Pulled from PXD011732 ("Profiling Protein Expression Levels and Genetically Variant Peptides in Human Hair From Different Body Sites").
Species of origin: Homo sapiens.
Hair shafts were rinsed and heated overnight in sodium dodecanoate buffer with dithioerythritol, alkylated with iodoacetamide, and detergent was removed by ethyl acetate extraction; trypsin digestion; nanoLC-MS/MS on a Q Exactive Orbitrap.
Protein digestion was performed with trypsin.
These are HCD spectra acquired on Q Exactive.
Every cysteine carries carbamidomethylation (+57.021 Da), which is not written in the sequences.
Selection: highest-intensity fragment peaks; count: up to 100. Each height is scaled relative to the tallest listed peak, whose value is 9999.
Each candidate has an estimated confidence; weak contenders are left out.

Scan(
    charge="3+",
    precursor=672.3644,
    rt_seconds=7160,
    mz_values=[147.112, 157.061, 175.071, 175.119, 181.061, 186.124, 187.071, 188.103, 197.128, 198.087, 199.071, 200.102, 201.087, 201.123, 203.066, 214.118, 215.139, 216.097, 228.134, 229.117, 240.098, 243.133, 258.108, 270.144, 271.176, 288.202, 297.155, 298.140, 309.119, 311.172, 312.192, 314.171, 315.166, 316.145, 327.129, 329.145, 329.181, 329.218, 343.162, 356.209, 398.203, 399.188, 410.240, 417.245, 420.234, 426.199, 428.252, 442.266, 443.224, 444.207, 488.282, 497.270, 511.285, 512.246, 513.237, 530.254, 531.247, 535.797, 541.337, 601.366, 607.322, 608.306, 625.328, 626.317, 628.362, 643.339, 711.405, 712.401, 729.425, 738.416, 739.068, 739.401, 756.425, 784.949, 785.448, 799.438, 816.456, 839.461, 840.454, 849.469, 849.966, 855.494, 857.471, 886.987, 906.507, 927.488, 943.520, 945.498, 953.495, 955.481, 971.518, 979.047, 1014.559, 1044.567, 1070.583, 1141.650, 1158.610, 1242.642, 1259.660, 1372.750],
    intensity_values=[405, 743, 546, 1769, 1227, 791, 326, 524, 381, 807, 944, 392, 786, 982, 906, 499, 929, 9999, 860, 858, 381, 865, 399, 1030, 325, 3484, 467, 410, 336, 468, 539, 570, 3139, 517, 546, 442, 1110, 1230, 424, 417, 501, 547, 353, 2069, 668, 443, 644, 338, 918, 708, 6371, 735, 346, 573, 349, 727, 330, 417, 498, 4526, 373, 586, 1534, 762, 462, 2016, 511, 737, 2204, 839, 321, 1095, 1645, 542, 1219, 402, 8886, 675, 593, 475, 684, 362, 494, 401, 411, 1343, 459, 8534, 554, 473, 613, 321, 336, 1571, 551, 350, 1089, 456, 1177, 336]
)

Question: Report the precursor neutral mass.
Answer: It is 2014.071 Da, since (m/z − 1.00728) × 3 gives that value.

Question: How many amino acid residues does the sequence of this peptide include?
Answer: Residue count: 18.

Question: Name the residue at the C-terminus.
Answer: That is arginine (R).

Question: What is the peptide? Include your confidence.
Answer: SQVQSLITNVESQLAEIR [secure]

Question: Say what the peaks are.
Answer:
ion	m/z
y1	175.119
int NV-CO	186.124
a2	188.103
int IT-H2O	197.128
b2-H2O	198.087
b2-NH3	199.071
int AE	201.087
int SL	201.123
int NV	214.118
int IT	215.139
b2	216.097
int QV	228.134
int VE	229.117
int EI	243.133
y2-NH3	271.176
y2	288.202
b3-H2O	297.155
b3-NH3	298.140
int QSL-H2O	311.172
int LAE	314.171
b3	315.166
int QSL	329.181
int NVE	343.162
y6-H2O++	356.209
y3	417.245
b4-NH3	426.199
int VQSL	428.252
int QSLI	442.266
b4	443.224
int TNVE	444.207
y4	488.282
b5-H2O	512.246
b5	530.254
y5	601.366
b6-H2O	625.328
b6-NH3	626.317
b6	643.339
y6-NH3	712.401
y6	729.425
b7-H2O	738.416
b7-NH3	739.401
b7	756.425
y7	816.456
b8-H2O	839.461
b8	857.471
y8-H2O	927.488
a9	943.520
y8	945.498
b9-H2O	953.495
b9	971.518
y9	1044.567
b10	1070.583
y10	1158.610
y11	1259.660
y12	1372.750

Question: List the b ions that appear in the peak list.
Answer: b2, b3, b4, b5, b6, b7, b8, b9 and b10.